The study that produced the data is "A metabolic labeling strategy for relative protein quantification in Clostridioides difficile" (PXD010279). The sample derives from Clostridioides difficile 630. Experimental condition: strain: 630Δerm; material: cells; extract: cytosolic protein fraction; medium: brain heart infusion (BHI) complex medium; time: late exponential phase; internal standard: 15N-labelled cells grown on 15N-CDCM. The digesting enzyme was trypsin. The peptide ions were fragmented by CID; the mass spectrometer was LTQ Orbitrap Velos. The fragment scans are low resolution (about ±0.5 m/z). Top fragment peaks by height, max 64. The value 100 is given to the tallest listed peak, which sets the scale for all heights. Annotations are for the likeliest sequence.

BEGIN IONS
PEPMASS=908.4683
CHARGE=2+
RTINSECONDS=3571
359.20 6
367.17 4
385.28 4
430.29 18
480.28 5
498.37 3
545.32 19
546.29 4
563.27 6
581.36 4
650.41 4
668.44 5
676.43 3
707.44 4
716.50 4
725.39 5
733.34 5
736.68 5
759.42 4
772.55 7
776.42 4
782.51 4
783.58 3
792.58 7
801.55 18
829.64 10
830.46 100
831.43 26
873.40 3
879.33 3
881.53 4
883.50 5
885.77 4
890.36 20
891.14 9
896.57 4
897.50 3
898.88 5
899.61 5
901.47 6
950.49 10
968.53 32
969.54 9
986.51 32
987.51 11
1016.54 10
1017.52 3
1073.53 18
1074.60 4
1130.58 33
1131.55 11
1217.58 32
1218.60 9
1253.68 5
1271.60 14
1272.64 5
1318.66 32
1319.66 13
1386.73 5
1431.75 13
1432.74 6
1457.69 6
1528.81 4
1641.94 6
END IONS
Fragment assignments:
359.20	y3
430.29	y4
545.32	y5
676.43	y6
733.34	y7
830.46	y8
901.47	y9
1016.54	y10
1073.53	y11
1130.58	y12
1217.58	y13
1318.66	y14
1431.75	y15
801.55	y17^2+
385.28	b4
498.37	b5
986.51	b11
1271.60	b14
1386.73	b15
1457.69	b16
1528.81	b17
1641.94	b18
883.50	y9-H2O
367.17	b4-H2O
480.28	b5-H2O
581.36	b6-H2O
668.44	b7-H2O
725.39	b8-H2O
782.51	b9-H2O
968.53	b11-H2O
1253.68	b14-H2O
772.55	a9
899.61	precursor-H2O^2+
546.29	y5 M+1
831.43	y8 M+1
969.54	b11-H2O M+1
987.51	b11 M+1
1017.52	y10 M+1
1074.60	y11 M+1
1131.55	y12 M+1
1218.60	y13 M+1
1272.64	b14 M+1
1319.66	y14 M+1
1432.74	y15 M+1
ID: TIGLLTSGGDAPGMN(deam)AAIR
Chance of being right: 99%
Runners-up: none in contention
Calculated monoisotopic mass: 1814.9196 Da | Error: +1.3 ppm | Intensity explained: 83% | Backbone bonds with an ion: 16 of 18 | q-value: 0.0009 | From protein: ATP-dependent 6-phosphofructokinase (pfkA, Q180P4) | Position in protein: 3-21 | Neutral mass: 1814.922 Da | Residues the ladder does not order: T1-I2, G3-L4